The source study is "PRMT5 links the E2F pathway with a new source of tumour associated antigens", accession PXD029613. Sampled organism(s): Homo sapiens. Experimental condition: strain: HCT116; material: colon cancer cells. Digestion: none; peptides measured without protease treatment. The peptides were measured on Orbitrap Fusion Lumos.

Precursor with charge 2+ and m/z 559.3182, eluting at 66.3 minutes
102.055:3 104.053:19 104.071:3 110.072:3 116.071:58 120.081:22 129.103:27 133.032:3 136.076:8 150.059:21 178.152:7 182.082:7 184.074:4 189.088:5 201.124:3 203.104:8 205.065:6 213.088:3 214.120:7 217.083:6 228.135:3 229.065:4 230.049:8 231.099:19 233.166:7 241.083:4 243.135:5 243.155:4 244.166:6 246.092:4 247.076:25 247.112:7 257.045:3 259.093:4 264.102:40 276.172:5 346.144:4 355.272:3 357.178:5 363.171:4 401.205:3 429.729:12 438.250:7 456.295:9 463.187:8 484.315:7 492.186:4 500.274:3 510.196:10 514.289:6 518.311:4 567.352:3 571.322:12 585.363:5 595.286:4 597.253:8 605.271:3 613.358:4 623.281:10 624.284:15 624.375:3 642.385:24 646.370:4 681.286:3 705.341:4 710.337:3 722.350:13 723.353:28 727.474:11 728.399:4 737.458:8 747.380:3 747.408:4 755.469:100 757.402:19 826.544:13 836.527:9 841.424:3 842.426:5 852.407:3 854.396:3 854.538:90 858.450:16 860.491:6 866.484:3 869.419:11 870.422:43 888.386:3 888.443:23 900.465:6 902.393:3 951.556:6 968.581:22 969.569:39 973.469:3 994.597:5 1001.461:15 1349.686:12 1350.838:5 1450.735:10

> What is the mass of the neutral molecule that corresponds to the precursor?
M = (m/z − 1.00728) × 2 = 1116.622 Da.

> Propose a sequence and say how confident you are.
KLLETGLVNM
Match probability: 99%

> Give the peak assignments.
102.055 = immonium E, 104.053 = immonium M, 150.059 = y1, 246.092 = y2-H2O, 247.076 = y2-NH3, 264.102 = y2, 346.144 = y3-NH3, 355.272 = b3, 363.171 = y3, 401.205 = int(LETG), 484.315 = b4, 567.352 = b5-H2O, 585.363 = b5, 624.375 = b6-H2O, 642.385 = b6, 727.474 = a7, 737.458 = b7-H2O, 755.469 = b7, 826.544 = a8, 836.527 = b8-H2O, 854.538 = b8, 858.450 = y8-H2O, 951.556 = b9-NH3, 968.581 = b9
Further peaks fit a co-eluting peptide: EEHNIVFMP (2+, m/z 558.26): 116.071 = y1, 247.112 = y2, 259.093 = b2, 510.196 = b4, 623.281 = b5, 722.350 = b6, 869.419 = b7